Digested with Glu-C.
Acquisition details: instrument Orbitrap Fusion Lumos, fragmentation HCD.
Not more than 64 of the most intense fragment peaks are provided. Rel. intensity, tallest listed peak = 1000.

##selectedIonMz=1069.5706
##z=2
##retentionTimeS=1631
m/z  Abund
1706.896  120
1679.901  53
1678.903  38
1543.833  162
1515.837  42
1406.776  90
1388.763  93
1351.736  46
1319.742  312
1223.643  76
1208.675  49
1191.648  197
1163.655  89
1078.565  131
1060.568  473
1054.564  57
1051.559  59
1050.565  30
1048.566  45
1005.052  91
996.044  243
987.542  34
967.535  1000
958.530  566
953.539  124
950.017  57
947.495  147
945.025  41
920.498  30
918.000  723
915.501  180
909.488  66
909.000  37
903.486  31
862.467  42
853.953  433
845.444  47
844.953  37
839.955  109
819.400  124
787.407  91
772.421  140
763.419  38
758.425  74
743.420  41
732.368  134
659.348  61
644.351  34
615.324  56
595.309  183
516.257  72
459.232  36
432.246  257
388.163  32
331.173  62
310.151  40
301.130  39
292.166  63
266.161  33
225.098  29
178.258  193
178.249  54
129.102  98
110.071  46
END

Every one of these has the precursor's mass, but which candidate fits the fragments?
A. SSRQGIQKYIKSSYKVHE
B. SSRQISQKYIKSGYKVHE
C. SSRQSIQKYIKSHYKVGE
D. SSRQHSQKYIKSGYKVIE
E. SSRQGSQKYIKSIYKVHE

C (SSRQSIQKYIKSHYKVGE). Compare the matched b and y ions: 6 for A, 17 for B, 24 for C, 4 for D and 5 for E.

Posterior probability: 99%
Matched peaks: 432.246 [y4+] | 595.309 [y5+] | 732.368 [y6+] | 819.400 [y7+] | 947.495 [y8+] | 1223.643 [y10+] | 1351.736 [y11+] | 1679.901 [y14+] | 331.173 [b3+] | 459.232 [b4+] | 659.348 [b6+] | 787.407 [b7+] | 915.501 [b8+] | 1078.565 [b9+] | 1191.648 [b10+] | 1319.742 [b11+] | 1406.776 [b12+] | 1543.833 [b13+] | 772.421 [b13++] | 1706.896 [b14+] | 853.953 [b14++] | 918.000 [b15++] | 967.535 [b16++] | 996.044 [b17++] | 1388.763 [b12-H2O+] | 763.419 [b13-H2O++] | 844.953 [b14-H2O++] | 845.444 [b14-NH3++] | 909.000 [b15-H2O++] | 909.488 [b15-NH3++] | 958.530 [b16-H2O++] | 1050.565 [a9+] | 1163.655 [a10+] | 1515.837 [a13+] | 1678.903 [a14+] | 225.098 [internal-SH] | 292.166 [internal-KY] | 301.130 [internal-HY] | 388.163 [internal-SHY] | 516.257 [internal-KSHY] | 110.071 [imm(H)]